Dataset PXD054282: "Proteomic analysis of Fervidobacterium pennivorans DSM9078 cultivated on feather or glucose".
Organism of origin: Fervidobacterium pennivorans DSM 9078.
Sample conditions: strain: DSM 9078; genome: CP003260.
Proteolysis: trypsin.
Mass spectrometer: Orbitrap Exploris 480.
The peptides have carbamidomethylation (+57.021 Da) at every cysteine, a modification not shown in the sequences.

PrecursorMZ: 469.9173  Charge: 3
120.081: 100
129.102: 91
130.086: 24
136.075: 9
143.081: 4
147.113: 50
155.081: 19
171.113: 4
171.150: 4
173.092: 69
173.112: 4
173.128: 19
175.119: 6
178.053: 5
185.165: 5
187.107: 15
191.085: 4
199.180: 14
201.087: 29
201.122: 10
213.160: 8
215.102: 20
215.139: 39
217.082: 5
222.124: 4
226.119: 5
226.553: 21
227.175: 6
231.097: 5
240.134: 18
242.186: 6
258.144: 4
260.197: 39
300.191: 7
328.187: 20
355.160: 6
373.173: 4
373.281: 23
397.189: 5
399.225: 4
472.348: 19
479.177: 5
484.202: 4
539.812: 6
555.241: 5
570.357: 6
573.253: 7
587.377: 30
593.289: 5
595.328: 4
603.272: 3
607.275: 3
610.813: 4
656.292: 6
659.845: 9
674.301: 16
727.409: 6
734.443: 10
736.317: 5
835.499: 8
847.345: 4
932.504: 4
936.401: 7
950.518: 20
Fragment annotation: y1 at 147.113 | y2 at 260.197 | y3 at 373.281 | y4 at 472.348 | y5 at 587.377 | y6 at 734.443 | y7 at 835.499 | y8 at 950.518 | y9^2 at 539.812 | b2 at 201.087 | b5 at 573.253 | b6 at 674.301 | b8 at 936.401 | y1-H2O at 129.102 | y1-NH3 at 130.086 | y2-H2O at 242.186 | y5-NH3 at 570.357 | y8-H2O at 932.504 | y10-H2O^2 at 595.328 | y11-H2O^2 at 659.845 | b5-H2O at 555.241 | b6-H2O at 656.292 | a2 at 173.092 | int. VL-CO at 185.165 | int. DV-CO at 187.107 | int. LL-CO at 199.180 | int. VL at 213.160 | int. DV at 215.102 | int. DT at 217.082 | int. LL at 227.175 | int. EK-H2O at 240.134 | int. EK at 258.144 | int. DVL at 328.187 | int. EKD-H2O at 355.160 | int. EKD at 373.173 | int. DTFD at 479.177 | Imm-F at 120.081
Peptide: AEEKDTFDVLLK
Confidence: 99%
PTMs: none
Monoisotopic mass: 1406.7293 Da
Bond coverage: 10 of 11
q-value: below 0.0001
Source protein: Large ribosomal subunit protein bL12 (rplL, H9UF10)
Residues: 54-65
Species: Fervidobacterium pennivorans
Observed mass: 1406.730 Da
Termini: one end was not made by the enzyme